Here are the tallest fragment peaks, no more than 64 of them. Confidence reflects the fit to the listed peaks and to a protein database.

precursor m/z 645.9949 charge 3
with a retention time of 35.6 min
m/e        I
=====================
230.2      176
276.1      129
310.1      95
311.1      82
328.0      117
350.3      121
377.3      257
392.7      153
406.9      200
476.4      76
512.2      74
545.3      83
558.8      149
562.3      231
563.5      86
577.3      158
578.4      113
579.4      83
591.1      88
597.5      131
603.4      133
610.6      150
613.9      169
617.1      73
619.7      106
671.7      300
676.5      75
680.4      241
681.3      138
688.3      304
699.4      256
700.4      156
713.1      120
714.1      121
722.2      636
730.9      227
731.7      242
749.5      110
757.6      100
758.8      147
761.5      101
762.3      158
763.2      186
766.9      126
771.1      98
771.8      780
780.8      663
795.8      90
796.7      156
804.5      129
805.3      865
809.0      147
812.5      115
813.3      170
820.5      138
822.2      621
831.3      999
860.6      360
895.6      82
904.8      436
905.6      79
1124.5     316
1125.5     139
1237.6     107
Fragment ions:
y2+ 276.1
y3+ 377.3
y4+ 476.4
y5+ 577.3
y6+ 676.5
y8+ 820.5
y11+ 1124.5
y12+ 1237.6
y12++ 619.7
y13++ 688.3
y15++ 805.3
y17++ 904.8
b5+ 562.3
b6+ 699.4
b6++ 350.3
b7+ 812.5
b7++ 406.9
b10++ 558.8
b13++ 680.4
b14++ 730.9
b15++ 780.8
b16++ 831.3
b3-H2O+ 310.1
b5-NH3+ 545.3
b16-H2O++ 822.2
b5+ M+1 563.5
y11+ M+1 1125.5
Match: KAQPHHLGSC(cam)GSVTVTKE
Match confidence: firm, 99%
Modifications: carbamidomethylation on C10
Calculated mass: 1934.9632 Da
Error: -0.2 ppm
Explained intensity: 53%
Cleavages seen: 11 of 17
Order taken from the database: A2-Q3, P4-H5, G8-C10, G11-S12, K17-E18

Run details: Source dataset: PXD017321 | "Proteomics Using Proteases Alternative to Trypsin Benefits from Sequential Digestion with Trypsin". Species of origin: Schizosaccharomyces pombe OY26. Precursors were fragmented using CID; instrument: LTQ Orbitrap Elite. The fragment scans are low resolution (about ±0.5 m/z).